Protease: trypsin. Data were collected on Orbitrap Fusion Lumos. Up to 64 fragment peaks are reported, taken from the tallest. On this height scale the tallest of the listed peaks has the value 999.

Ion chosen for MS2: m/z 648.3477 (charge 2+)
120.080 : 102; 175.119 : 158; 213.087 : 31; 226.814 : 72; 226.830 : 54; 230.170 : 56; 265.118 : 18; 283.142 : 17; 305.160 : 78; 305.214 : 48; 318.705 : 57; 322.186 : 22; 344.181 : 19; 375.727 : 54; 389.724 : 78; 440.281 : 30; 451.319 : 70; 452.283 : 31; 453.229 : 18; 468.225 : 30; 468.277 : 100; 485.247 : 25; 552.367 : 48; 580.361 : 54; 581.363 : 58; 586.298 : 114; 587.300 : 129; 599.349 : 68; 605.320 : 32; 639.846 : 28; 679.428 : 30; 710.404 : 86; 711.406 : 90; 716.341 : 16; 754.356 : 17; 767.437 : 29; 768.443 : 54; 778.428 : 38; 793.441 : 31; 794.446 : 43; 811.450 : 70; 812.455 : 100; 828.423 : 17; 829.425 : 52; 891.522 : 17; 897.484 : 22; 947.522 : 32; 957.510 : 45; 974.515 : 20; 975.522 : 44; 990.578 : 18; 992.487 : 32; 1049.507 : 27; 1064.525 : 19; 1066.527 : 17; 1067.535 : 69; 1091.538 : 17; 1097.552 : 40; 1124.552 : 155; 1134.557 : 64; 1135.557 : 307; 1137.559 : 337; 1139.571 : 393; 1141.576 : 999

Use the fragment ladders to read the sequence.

For the precursor at m/z 648.3477 in charge state 2+, the neutral mass is 1294.681 Da.

y series | from C-terminus | start H2O + H+ (19.018):
y1 175.119: +156.101 = R
y2 322.186: +147.067 = F
y3 485.247: +163.061 = Y
y4 586.298: +101.051 = T
y6 828.423: +242.125 = a gap that may be E + L/I (this step gives no order)
Remaining mass between the last y ion and MH+: 467.27 = Y with the terminal +304.21

b series | from N-terminus | start H+ (1.007):
b1 468.277: +467.270 = Y with the terminal +304.21
b2 581.363: +113.086 = L/I
b3 710.404: +129.041 = E
b4 811.450: +101.046 = T
b5 974.515: +163.065 = Y
Remaining mass between the last b ion and MH+ - H2O: 303.16 = a gap that may be F + R (this step gives no order)

Peptide matched to the spectrum: (tmtpro)-YLETYFR, computed mass 1294.688 Da. Note that the steps do not separate L from I.

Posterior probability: 90%
Annotated peaks: 175.119: y1 | 586.298: y4 | 120.080: imm(F) | 468.277: b1 | 710.404: b3 | 305.160: y2-NH3 | 811.450: b4 | 581.363: b2 | 305.214: whole tag | 793.441: b4-H2O | 468.225: y3-NH3 | 440.281: a1 | 485.247: y3 | 322.186: y2 | 974.515: b5 | 828.423: y6